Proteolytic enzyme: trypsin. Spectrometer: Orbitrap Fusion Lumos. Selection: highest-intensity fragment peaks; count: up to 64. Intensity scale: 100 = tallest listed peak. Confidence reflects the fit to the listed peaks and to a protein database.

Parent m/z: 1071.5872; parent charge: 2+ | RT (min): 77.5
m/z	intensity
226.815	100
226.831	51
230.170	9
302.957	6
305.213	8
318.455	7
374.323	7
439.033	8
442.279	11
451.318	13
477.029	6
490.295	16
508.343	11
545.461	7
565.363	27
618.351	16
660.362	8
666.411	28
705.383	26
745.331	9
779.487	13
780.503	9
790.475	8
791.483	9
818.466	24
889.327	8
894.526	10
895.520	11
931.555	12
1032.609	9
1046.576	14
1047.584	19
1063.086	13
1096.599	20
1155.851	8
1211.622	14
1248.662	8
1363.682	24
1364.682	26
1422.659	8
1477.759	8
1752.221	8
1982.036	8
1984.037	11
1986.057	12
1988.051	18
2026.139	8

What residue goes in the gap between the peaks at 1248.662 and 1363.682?
Gap of 115.020 observed, consistent with residue mass 115.027 for aspartate (D).

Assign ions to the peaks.
y1 +K(+304.21) 451.318 | y2 +G 508.343 | y3 +G 565.363 | y4 +T 666.411 | y5 +I 779.487 | y6 +D 894.526 | y8 +AM 1096.599 | y9 +D 1211.622 | b2 +(+304.21)-GQ 490.295 | b3 +Q 618.351 | b4 +S 705.383 | b5 +I 818.466 | b6 +I 931.555 | b7 +D 1046.576 | b9 +AM 1248.662 | b10 +D 1363.682 | a5 790.475 | precursor-NH3²⁺ 1063.086 | whole tag 305.213 | b10 M+1 1364.682

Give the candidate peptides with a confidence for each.
(+304.21)-GQQSIIDAMDITGGK(+304.21)
ID confidence: 99%

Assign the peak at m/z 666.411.
The signal at m/z 666.411 corresponds to y4, namely the last 4 residues (TGGK), charge 1+.

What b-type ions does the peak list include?
b2, b3, b4, b5, b6, b7, b9 and b10.